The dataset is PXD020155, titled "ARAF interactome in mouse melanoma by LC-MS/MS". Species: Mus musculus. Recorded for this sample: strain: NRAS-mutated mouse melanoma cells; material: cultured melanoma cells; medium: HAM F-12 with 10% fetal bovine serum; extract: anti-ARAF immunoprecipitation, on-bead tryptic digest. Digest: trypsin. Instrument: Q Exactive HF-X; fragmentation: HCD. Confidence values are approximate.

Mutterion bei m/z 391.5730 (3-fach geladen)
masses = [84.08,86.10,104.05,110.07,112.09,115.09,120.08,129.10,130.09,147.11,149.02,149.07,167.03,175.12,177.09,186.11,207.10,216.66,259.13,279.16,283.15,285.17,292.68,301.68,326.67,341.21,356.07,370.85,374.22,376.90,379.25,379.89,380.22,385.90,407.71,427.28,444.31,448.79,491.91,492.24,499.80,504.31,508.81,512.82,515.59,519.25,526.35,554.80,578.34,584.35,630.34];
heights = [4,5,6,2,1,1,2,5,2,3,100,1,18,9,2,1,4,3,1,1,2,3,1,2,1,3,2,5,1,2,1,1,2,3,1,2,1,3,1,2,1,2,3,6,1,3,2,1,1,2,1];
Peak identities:
- y1, 175.12
- M immonium, 104.05
- y8-NH3++, 512.82
- L/I immonium, 86.10
- y7-NH3++, 448.79
- p-NH3+++, 385.90
- y4-NH3, 526.35
- y3-NH3, 427.28
- b5, 630.34
- R-NH3 immonium, 112.09
- b8++, 499.80
- b4++, 259.13
- y6++, 379.25
- y3, 444.31
Possible sequences:
1. MQRTIVIRR (almost certain, 99%)
Modifications: none
Chemical formula: C49H93N19O12S
Monoisotopic mass: 1171.6972 Da
Error: -0.0 ppm
Cleavages seen: 5 of 8